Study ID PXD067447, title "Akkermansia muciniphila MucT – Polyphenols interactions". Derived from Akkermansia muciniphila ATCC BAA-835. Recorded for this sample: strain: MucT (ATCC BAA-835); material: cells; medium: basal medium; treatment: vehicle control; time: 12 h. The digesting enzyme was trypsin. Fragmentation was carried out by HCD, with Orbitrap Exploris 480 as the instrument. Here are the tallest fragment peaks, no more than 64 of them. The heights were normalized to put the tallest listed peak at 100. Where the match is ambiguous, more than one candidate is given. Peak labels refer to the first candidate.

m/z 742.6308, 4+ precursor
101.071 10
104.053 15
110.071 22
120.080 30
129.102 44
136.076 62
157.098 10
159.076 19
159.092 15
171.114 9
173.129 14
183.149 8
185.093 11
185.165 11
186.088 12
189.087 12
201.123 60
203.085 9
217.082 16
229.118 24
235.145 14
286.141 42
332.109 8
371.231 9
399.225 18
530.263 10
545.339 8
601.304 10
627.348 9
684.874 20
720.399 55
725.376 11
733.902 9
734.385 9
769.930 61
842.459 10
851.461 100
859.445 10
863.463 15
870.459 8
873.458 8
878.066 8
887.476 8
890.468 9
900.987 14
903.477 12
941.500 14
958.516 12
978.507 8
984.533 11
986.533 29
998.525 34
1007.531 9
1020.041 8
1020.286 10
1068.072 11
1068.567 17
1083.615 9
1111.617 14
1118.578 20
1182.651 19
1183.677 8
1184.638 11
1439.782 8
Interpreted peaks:
- 627.348: y5+
- 870.459: y7+
- 941.500: y8+
- 998.525: y9+
- 1111.617: y10+
- 1182.651: y11+
- 684.874: y13++
- 1439.782: y14+
- 720.399: y14++
- 769.930: y15++
- 851.461: y16++
- 900.987: y17++
- 986.533: y19++
- 1068.072: y20++
- 1118.578: y21++
- 229.118: b2+
- 286.141: b3+
- 399.225: b4+
- 530.263: b5+
- 601.304: b6+
- 129.102: y1-H2O+
- 842.459: y16-H2O++
- 201.123: a2+
- 371.231: a4+
- 159.076: int. AS
- 171.114: int. LG
- 203.085: int. MA
- 104.053: imm. M
- 110.071: imm. H
- 136.076: imm. Y
- 1068.567: y20++ 13C
Proposed sequence: DLGLMAMTYGNVYVASVALGAKDEHTLK
Conf.: near certain
Lower-ranked matches: none
Elemental formula: C131H211N33O41S2 | Monoisotopic mass: 2966.4882 Da | Precursor mass error: +2.0 ppm | Backbone bonds with an ion: 19 of 27 | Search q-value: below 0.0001 | Protein match: Pyruvate flavodoxin/ferredoxin oxidoreductase domain protein (Amuc_0799, B2UQ98) | Protein positions: 1042-1069 | Organism: Akkermansia muciniphila | Neutral mass: 2966.494 Da | Order not shown by the fragments: D1-L2, G10-N11, S16-V17, K22-D23, E24-K28